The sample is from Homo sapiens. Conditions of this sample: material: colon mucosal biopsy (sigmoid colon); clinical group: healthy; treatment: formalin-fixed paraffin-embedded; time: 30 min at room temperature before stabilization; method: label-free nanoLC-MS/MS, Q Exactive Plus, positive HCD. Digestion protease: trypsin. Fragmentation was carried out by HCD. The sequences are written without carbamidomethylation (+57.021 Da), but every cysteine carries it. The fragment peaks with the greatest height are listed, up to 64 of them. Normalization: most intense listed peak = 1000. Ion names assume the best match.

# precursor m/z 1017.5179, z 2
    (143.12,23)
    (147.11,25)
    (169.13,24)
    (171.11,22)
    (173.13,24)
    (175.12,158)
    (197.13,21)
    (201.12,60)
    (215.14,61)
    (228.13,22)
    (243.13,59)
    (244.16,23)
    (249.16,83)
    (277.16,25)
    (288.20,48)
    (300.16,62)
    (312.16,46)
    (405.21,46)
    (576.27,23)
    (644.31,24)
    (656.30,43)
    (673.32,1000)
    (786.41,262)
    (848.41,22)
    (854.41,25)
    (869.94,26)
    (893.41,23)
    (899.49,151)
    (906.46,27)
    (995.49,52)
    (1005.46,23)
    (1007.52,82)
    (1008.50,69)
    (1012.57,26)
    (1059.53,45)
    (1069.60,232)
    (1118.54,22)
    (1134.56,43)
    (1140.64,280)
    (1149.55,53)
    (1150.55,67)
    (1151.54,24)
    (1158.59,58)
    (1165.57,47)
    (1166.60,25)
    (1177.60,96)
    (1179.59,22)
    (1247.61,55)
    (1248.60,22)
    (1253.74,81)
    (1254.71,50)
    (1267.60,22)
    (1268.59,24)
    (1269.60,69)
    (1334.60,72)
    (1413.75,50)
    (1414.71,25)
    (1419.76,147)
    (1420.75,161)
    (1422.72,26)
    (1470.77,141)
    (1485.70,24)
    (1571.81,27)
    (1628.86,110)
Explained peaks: 143.12 = internal GL-CO; 171.11 = internal GL; 175.12 = y1; 249.16 = a2; 277.16 = b2; 405.21 = b3; 576.27 = y5; 656.30 = y6-NH3; 673.32 = y6; 786.41 = y7; 869.94 = y17-H2O++; 893.41 = b8; 899.49 = y8; 1008.50 = p-NH3++; 1012.57 = y9; 1069.60 = y10; 1134.56 = b11; 1140.64 = y11; 1413.75 = y13; 1470.77 = y14; 1571.81 = y15; 1628.86 = y16
Sequences that fit:
#1 YLQGTGCIAGLLLPGSQER isolated at M+1 (fairly high, 90%)
Formula: C88H145N25O28S
Calculated mass: 2032.0412 Da
Share of listed intensity explained: 59%
Backbone bonds with an ion: 13 of 18
Source protein: Epiplakin (EPPK1, P58107)
Order not fixed by the main ion series: Y1-L2, C7-I8, G15-E18